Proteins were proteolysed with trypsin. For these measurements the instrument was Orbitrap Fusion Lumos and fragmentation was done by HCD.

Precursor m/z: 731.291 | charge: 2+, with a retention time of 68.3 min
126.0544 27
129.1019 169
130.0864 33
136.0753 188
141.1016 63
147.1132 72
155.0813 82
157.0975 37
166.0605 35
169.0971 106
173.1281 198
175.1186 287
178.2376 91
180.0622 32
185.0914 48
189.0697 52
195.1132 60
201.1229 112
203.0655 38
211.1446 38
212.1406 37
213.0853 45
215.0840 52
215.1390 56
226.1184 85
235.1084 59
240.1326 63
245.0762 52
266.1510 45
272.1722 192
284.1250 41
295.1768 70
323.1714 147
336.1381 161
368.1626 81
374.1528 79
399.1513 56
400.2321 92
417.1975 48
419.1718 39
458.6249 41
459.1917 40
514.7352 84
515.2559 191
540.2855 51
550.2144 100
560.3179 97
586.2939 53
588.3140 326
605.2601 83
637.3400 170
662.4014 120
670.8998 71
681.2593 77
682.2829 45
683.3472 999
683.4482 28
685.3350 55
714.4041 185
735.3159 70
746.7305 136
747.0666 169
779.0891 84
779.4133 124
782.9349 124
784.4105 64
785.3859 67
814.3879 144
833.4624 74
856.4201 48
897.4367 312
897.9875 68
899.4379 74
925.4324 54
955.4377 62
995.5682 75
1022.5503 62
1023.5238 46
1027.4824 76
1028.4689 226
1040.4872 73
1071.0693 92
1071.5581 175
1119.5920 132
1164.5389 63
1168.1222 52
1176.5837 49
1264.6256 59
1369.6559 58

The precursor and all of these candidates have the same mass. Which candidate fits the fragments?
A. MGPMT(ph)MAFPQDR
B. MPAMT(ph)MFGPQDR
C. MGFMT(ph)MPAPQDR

MGFMT(ph)MPAPQDR, labeled C. The matched b and y ions number 3 for A, 2 for B and 7 for C.

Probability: 99%
Labelled peaks: 175.1186 y1, 189.0697 b2, 266.1510 int PAP, 336.1381 b3, 514.7352 y9-H3PO4++, 515.2559 y4, 550.2144 b5-H3PO4, 586.2939 y5, 681.2593 b6-H3PO4, 683.3472 y6, 814.3879 y7, 1028.4689 y9-H3PO4